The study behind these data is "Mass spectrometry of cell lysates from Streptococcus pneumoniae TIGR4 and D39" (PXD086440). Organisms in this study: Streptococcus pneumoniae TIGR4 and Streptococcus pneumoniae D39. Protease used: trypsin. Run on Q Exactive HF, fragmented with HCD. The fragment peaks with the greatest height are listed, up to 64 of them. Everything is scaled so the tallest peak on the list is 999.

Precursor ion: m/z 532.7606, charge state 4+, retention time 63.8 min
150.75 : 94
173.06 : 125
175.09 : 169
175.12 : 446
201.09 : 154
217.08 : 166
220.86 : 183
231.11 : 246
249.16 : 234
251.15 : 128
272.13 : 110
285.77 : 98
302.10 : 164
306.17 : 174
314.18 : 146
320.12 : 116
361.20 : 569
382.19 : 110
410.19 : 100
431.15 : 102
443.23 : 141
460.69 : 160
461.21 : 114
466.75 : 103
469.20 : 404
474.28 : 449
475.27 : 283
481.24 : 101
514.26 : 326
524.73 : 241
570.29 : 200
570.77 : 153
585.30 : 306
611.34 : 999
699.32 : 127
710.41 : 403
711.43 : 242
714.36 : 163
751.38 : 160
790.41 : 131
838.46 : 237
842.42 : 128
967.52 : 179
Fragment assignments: 611.34: y4+, 361.20: y2+, 474.28: y3+, 175.12: y1+, 710.41: y5+, 514.26: b5+, 585.30: b6+, 838.46: y6+, 570.29: y9++, 967.52: y7+, 306.17: y4++, 302.10: internal GDE, 314.18: b3+, 443.23: b4+, 699.32: y11-NH3++, 173.06: internal GD, 272.13: internal AEA
Proposed peptide: NKAEAAEQFGDEQVHIWR
Confidence in the match: 0.99
Modifications: none | Chemical formula: C93H138N28O30 | Calculated mass: 2127.0134 Da | Precursor mass error: -0.0 ppm | Intensity explained: 54% | Bond coverage: 12 of 17 | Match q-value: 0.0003 | Protein match: 2,3-bisphosphoglycerate-dependent phosphoglycerate mutase (gpmA, Q04JB4) | Location: 97-114 | Residues whose order the peaks leave open: N1-A3, E7-F9, G10-D11